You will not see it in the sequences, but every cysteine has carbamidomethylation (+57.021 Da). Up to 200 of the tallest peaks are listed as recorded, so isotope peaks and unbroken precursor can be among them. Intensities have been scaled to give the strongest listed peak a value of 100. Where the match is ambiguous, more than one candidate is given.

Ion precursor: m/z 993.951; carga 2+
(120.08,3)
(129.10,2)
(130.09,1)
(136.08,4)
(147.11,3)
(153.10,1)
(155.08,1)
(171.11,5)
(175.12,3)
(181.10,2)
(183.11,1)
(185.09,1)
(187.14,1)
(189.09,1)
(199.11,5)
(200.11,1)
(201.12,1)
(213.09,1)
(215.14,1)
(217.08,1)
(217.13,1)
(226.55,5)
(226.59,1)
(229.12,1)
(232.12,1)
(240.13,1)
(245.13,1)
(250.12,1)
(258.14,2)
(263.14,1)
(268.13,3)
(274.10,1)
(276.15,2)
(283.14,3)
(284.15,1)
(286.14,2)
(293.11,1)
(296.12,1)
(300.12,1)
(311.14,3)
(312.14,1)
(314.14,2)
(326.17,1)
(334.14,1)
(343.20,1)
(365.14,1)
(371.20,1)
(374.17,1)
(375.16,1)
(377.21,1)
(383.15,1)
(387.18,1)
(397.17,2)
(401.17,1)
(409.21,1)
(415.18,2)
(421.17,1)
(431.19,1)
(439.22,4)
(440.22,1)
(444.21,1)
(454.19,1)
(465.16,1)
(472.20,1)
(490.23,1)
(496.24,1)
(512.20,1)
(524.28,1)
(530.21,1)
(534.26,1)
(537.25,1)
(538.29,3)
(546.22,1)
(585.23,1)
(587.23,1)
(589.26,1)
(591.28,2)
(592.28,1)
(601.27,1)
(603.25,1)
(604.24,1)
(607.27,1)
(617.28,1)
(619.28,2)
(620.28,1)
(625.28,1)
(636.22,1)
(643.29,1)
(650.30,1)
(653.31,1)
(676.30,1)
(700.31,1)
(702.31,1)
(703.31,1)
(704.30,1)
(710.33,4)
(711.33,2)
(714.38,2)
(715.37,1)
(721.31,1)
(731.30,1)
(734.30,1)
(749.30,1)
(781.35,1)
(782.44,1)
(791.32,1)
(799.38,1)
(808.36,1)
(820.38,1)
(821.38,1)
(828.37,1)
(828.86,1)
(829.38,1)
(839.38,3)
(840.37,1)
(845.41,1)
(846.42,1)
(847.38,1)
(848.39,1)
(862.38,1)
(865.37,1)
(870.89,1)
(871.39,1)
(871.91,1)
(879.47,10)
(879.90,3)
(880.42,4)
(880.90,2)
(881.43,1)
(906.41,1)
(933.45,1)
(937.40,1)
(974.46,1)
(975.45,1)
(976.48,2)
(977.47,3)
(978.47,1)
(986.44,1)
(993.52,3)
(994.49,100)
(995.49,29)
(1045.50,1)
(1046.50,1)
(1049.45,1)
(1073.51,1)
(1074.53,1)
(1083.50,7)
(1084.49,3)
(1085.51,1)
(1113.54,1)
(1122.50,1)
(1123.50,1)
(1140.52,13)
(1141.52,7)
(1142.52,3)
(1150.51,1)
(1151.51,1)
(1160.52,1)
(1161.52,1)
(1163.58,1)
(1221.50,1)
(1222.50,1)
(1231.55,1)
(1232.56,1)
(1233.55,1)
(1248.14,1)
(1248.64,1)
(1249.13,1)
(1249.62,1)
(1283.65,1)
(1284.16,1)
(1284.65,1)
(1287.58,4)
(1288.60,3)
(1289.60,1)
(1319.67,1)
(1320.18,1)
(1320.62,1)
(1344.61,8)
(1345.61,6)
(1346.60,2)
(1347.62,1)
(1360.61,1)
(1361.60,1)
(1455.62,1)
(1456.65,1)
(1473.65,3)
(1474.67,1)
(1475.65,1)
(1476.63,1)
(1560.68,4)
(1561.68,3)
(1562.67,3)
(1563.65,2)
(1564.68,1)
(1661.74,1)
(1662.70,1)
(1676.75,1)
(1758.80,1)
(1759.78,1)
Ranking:
* IDPTSEGFGPFEGDVYEK, 99%
Modified residues: none; Molecular formula: C90H127N19O32; Theoretical neutral mass: 1985.8895 Da; Explained intensity: 37%; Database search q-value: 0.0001; Protein match: Glutamine synthetase, type I (Ferpe_1870, H9UEH6); Position in protein: 379-396; Protein's organism: Fervidobacterium pennivorans; Precursor neutral mass: 1985.887 Da
Fragment annotation: y1 (147.11), y2 (276.15), y3 (439.22), y4 (538.29), y5 (653.31), y6 (710.33), y7 (839.38), y8 (986.44), y9 (1083.50), y10 (1140.52), y11 (1287.58), y12 (1344.61), y13 (1473.65), y14 (1560.68), y15 (1661.74), y16 (1758.80), y16++ (879.90), b2 (229.12), b3 (326.17), b6 (643.29), b7 (700.31), b8 (847.38), y1-H2O (129.10), y1-NH3 (130.09), y2-H2O (258.14), y10-H2O (1122.50), y16-H2O++ (870.89), y16-NH3++ (871.39), b4-H2O (409.21), b5-H2O (496.24), b6-H2O (625.28), b8-H2O (829.38), a2 (201.12), GP internal (155.08), PT-CO internal (171.11), PT-H2O internal (181.10), DP-CO internal (185.09), TS internal (189.09), PT internal (199.11), DP internal (213.09), SE internal (217.08), PF-CO internal (217.13), PF internal (245.13), VY internal (263.14), PTS-H2O internal (268.13), SEG internal (274.10), PTS internal (286.14), YE internal (293.11), DPT-H2O internal (296.12), DPT internal (314.14), EGF internal (334.14), PFE internal (374.17), PTSE internal (415.18), SEGF internal (421.17), GPFE internal (431.19), PTSEG internal (472.20), PFEGD internal (546.22), imm F (120.08), imm Y (136.08), y3 isotope (440.22), y6 isotope (711.33), y7 isotope (840.37), b8 isotope (848.39), y9 isotope (1084.49), y10-H2O isotope (1123.50), y10 isotope (1141.52), y10 2nd isotope (1142.52), y11 isotope (1288.60), y11 2nd isotope (1289.60), y12 isotope (1345.61), y12 2nd isotope (1346.60), y12 3rd isotope (1347.62), y14 isotope (1561.68)

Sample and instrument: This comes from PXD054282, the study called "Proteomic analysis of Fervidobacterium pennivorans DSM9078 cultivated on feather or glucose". The specimen is from Fervidobacterium pennivorans DSM 9078. Experimental condition: strain: DSM 9078; genome: CP003260. Protein digestion was performed with trypsin. Source instrument: Orbitrap Exploris 480.